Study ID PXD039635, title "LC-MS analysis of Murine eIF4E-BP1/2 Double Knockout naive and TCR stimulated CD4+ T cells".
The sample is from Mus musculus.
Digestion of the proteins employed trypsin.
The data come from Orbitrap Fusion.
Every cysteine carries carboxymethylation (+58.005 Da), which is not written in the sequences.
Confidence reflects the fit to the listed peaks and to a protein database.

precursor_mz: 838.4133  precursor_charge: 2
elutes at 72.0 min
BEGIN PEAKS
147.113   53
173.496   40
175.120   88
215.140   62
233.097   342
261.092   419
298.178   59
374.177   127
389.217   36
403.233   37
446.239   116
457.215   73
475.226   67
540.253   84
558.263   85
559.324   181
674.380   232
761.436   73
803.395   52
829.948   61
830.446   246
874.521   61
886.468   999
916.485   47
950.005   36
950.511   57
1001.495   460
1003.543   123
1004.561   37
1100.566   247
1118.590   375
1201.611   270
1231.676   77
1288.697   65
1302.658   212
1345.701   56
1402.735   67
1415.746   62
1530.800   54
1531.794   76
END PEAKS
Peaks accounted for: 175.120: y1, 403.233: y3, 886.468: y8, 1001.495: y9, 1100.566: y10, 1201.611: y11, 1302.658: y12, 1415.746: y13, 261.092: b2, 374.177: b3, 475.226: b4, 457.215: b4-H2O, 558.263: b5-H2O, 233.097: a2, 215.140: internal LT
Sequence: CVLTTVDPDTGIIDR (confident, 99%)
Modifications: only the fixed ones
Molecular formula: C70H118N18O27S
Theoretical neutral mass: 1674.8135 Da
Bonds covered: 8 of 14
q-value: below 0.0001
Source protein: Mitochondrial amidoxime reducing component 2 (Mtarc2, Q922Q1)
Residues: 274-288
Neutral mass: 1674.812 Da
Stretches of unproven order: C1-V2, P8-I12, I13-D14
Apparently also in the isolation window: RYTLNILEDIGGGQK/2 at m/z 838.95, with 147.113: y1, 389.217: y4, 446.239: y5, 559.324: y6, 761.436: b6, 803.395: y8, 874.521: b7, 916.485: y9, 1118.590: b9, 1231.676: b10, 1288.697: b11, 1402.735: b13, 1530.800: b14